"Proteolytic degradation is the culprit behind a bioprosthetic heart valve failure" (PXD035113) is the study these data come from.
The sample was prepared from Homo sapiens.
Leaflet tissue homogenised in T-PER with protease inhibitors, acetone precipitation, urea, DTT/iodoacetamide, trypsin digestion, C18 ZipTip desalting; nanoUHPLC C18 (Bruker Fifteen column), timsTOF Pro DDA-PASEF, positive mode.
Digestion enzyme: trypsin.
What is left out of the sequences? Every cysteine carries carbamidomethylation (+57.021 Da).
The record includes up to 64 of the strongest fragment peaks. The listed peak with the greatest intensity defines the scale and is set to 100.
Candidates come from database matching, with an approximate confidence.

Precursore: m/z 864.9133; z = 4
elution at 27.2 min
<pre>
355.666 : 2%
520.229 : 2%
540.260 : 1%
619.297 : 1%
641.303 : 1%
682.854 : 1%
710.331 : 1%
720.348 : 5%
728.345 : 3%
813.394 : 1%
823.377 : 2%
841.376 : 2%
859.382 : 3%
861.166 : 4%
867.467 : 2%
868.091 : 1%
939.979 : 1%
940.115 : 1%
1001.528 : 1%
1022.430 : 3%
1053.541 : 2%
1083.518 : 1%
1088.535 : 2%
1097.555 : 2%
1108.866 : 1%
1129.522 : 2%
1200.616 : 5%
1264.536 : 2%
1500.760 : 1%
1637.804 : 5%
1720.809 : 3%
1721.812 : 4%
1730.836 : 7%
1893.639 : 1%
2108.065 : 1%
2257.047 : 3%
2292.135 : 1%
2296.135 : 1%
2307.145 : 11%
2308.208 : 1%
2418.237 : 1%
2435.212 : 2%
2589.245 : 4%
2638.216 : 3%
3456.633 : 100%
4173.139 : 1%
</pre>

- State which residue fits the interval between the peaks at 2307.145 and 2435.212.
  The gap equals 128.067 and corresponds to glutamine (Q), which has a residue mass of 128.059.

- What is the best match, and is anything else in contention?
  HGMTLTSMYQNSNIQIHHYPNGIVTVNCAR
Posterior probability: 99%
Alternative assignments: none

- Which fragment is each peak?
  355.666,b7-H2O(2+)
520.229,y4
540.260,b5
619.297,y5
641.303,b6
710.331,b7-H2O
720.348,y6
728.345,b7
823.377,b21(3+)
841.376,b8-H2O
859.382,b8
939.979,y16(2+)
1022.430,b9
1053.541,y18(2+)
1088.535,y19-NH3(2+)
1200.616,y11
1264.536,b11
1500.760,y13
1637.804,y14
2257.047,b19
2307.145,y20
2435.212,y21
2638.216,b23
3456.633,parent

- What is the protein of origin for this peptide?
  Transforming growth factor-beta-induced protein ig-h3 (TGFBI, Q15582), residues 187 to 216.

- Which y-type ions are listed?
  y4, y5, y6, y11, y13, y14, y16, y18, y20 and y21.

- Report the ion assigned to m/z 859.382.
  The peak at m/z 859.382 belongs to b8, i.e. the first 8 residues (HGMTLTSM), charge 1+.

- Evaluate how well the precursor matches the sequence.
  The calculated m/z equals 864.9144; accordingly, the error equals -1.3 ppm.